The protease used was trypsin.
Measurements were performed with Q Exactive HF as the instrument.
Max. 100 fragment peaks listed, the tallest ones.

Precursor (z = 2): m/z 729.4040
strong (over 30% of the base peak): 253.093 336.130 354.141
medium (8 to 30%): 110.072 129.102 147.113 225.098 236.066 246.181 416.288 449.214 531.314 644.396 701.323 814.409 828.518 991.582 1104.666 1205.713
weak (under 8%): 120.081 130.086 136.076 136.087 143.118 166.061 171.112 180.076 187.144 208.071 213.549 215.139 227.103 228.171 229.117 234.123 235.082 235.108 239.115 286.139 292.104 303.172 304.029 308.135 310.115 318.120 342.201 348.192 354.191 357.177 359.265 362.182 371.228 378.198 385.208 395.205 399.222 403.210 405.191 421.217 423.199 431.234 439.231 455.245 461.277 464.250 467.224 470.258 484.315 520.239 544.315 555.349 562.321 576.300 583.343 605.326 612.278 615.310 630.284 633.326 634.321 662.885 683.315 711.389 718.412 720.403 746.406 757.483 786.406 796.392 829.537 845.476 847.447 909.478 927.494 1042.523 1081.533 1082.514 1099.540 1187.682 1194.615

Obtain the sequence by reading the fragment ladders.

The precursor sits at m/z 729.4040 with charge 2+, so the neutral mass is 1456.793 Da.

From the C-terminus, the y series, with water plus one proton (19.018) as its origin:
y1 147.113: +128.095 = K
y2 246.181: +99.068 = V
y3 359.265: +113.084 = L/I
y4 416.288: +57.023 = G
y5 531.314: +115.026 = D
y6 644.396: +113.082 = L/I
y7 757.483: +113.087 = L/I
y8 828.518: +71.035 = A
y9 991.582: +163.064 = Y
y10 1104.666: +113.084 = L/I
y11 1205.713: +101.047 = T
From: last y ion; to: whole peptide (MH+); difference: 252.09 = possibly D + H (order not shown)

b ions: N-terminus first, starting mass one proton (1.007):
b2 253.093: +252.086 = possibly D + H (order not shown)
b3 354.141: +101.048 = T
b4 467.224: +113.083 = L/I
b5 630.284: +163.060 = Y
b6 701.323: +71.039 = A
b7 814.409: +113.086 = L/I
b8 927.494: +113.085 = L/I
b9 1042.523: +115.029 = D
b10 1099.540: +57.017 = G
Mass difference, last b ion to MH+ minus H2O: 340.25 = a gap of unknown composition

These steps get as far as <252.086>TLYALLDGLVK, leaving the gaps open. I and L are not distinguished.

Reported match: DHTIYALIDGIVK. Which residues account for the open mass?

DH weighs 252.086, for the gap of 252.086.
Total: 1456.793 Da calculated, 1456.793 Da from the precursor.

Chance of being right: 0.99
Explained peaks: 110.072: immonium H, 129.102: y1-H2O+, 130.086: y1-NH3+, 136.076: immonium Y, 143.118: int GI-CO, 147.113: y1+, 171.112: int GI, 187.144: int TI-CO, 215.139: int TI, 225.098: a2+, 228.171: y2-H2O+, 229.117: int ID, 235.082: b2-H2O+, 235.108: int YA, 239.115: int HT, 246.181: y2+, 253.093: b2+, 286.139: int IDG, 336.130: b3-H2O+, 342.201: int LID, 348.192: int IYA, 354.141: b3+, 359.265: y3+, 385.208: int DGIV, 399.222: int LIDG, 416.288: y4+, 439.231: a4+, 449.214: b4-H2O+, 455.245: b8-H2O++, 461.277: int IYAL, 464.250: b8++, 467.224: b4+, 531.314: y5+, 612.278: b5-H2O+, 630.284: b5+, 644.396: y6+, 662.885: y12-H2O++, 683.315: b6-H2O+, 701.323: b6+, 720.403: prec-H2O++, 757.483: y7+, 796.392: b7-H2O+, 814.409: b7+, 828.518: y8+, 909.478: b8-H2O+, 927.494: b8+, 991.582: y9+, 1042.523: b9+, 1081.533: b10-H2O+, 1099.540: b10+, 1104.666: y10+, 1194.615: b11-H2O+, 1205.713: y11+